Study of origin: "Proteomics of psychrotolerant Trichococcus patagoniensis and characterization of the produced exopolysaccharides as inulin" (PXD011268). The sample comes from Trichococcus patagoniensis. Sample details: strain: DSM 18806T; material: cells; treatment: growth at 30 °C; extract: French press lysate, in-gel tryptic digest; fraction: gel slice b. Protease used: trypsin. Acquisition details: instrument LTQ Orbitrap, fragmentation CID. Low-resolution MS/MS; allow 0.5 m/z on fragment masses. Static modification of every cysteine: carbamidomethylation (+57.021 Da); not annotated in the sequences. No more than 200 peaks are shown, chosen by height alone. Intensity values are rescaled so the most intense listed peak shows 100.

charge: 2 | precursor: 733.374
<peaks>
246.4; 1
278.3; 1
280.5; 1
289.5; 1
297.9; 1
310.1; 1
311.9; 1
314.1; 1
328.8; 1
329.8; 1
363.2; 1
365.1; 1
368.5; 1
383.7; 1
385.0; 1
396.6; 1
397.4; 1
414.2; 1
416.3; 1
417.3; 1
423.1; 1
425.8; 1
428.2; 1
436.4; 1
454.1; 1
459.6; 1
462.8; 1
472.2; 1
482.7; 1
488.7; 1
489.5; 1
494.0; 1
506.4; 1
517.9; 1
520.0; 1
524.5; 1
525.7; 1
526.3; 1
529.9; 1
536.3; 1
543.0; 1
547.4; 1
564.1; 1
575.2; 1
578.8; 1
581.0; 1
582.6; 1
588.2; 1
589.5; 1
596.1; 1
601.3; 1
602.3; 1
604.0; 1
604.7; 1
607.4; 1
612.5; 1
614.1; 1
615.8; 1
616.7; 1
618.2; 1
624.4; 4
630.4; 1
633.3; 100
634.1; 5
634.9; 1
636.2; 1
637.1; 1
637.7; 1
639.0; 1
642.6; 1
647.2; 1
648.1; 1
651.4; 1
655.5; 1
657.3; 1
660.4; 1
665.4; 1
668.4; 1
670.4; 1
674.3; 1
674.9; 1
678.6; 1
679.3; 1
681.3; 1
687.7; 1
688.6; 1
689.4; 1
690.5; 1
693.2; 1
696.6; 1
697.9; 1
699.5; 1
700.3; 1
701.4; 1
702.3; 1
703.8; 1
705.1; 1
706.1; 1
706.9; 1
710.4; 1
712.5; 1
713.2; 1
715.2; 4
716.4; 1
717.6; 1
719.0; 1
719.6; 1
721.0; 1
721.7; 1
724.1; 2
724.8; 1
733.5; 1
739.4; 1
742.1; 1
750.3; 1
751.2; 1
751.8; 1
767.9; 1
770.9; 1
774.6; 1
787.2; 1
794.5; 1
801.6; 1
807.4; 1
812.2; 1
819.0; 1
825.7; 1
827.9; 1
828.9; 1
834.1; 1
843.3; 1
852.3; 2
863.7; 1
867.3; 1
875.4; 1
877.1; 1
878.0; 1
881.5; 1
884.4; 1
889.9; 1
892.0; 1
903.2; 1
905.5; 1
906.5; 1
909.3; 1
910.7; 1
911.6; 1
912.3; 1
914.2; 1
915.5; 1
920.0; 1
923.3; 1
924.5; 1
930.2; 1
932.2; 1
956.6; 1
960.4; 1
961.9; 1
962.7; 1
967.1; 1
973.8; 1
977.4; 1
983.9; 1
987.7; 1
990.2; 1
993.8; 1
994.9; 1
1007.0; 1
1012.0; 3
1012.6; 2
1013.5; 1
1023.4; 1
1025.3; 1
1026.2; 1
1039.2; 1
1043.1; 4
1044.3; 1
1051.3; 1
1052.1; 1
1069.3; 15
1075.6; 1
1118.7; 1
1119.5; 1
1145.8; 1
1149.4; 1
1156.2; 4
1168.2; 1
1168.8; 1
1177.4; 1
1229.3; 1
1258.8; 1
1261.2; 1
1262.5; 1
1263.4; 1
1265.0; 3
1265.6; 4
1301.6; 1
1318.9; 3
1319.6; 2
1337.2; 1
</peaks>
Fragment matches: y7 at 852.3; y8 +C at 1012.6; y9 +G at 1069.3; y11 +PV at 1265.6; y11²⁺ at 633.3; b7 at 715.2; b10 +NTI at 1043.1; b11 +L at 1156.2; y11-H2O²⁺ at 624.4; precursor-H2O²⁺ at 724.1; b7 13C at 716.4; y8 13C at 1013.5
Best match: AEPVGCTNTILYK
Confidence in the match: 99%
Molecular formula: C64H104N16O21S
Theoretical neutral mass: 1464.7283 Da
Intensity explained: 69%
Bonds covered: 7 of 12
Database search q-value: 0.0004
Protein: Probable manganese-dependent inorganic pyrophosphatase (ppaC, A0A2T5IKW1)
Location: 113-125
Observed mass: 1464.733 Da
Residues the ladder does not order: A1-E2, P3-V4, N8-I10, Y12-K13